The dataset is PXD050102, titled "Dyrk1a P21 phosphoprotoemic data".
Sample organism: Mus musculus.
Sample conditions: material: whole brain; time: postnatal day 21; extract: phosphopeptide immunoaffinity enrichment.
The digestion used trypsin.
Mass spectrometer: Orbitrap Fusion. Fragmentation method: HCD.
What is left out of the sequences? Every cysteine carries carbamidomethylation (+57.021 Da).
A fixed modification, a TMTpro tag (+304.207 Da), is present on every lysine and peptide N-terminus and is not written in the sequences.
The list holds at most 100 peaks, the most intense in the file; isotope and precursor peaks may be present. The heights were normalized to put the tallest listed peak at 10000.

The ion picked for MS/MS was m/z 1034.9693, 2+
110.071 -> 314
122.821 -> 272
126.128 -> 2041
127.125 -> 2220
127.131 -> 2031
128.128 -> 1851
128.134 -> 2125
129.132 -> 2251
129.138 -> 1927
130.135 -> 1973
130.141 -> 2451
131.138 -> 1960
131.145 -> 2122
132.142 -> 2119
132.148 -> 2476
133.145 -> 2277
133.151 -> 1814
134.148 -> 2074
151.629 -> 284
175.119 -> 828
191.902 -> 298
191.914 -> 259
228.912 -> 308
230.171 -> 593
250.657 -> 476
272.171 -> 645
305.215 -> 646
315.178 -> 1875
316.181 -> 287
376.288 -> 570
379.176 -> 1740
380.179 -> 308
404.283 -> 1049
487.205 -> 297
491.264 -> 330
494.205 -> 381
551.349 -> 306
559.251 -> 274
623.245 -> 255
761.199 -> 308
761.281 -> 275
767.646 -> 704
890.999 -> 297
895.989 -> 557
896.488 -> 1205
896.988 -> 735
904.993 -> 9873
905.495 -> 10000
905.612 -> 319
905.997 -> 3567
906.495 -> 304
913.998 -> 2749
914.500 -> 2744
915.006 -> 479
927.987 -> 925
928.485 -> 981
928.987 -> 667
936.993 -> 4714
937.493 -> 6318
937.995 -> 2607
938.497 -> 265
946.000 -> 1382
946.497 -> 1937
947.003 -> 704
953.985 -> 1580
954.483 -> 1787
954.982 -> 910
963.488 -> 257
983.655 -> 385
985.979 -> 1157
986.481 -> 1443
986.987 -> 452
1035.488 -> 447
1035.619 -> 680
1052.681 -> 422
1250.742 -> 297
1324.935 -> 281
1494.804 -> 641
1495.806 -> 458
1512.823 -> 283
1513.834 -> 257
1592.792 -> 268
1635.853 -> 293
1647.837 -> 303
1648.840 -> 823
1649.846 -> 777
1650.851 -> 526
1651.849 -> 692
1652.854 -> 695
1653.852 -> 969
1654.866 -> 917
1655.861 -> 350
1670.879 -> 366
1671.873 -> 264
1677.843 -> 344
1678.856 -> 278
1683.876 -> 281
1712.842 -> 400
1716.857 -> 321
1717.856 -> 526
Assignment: VFKS(+79.97)ES(+79.97)EDGM(+15.99)R
Conf.: 90%
Modified residues: phosphorylation on S4, phosphorylation on S6 and oxidation on M10
Error: +0.3 ppm
Matched intensity: 38%
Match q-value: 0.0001
Protein match: Sodium channel protein type 8 subunit alpha (Scn8a, Q9WTU3)
Position in protein: 515-525
Protein's organism: Mus musculus
Neutral mass: 2067.924 Da
Interpreted peaks: y1 (175.12), y3 (379.18), y4 (494.21), y5 (623.25), b1 (404.28), b2 (551.35), b3 (983.66), y3-CH4SO (315.18), y5-CH4SO (559.25), b4-H3PO4 (1052.68), b8-H3PO4 (1592.79), a1 (376.29), prec-H3PO4^2 (985.98), whole tag (305.22), reporter (126.13), reporter (127.13), reporter (127.13), reporter (128.13), reporter (128.13), reporter (129.13), reporter (129.14), reporter (130.14), reporter (130.14), reporter (131.14), reporter (131.15), reporter (132.14), reporter (132.15), reporter (133.15), reporter (133.15), reporter (134.15), y3-CH4SO iso1 (316.18), y3 iso1 (380.18), prec-H3PO4^2 iso1 (986.48), prec-H3PO4^2 iso2 (986.99)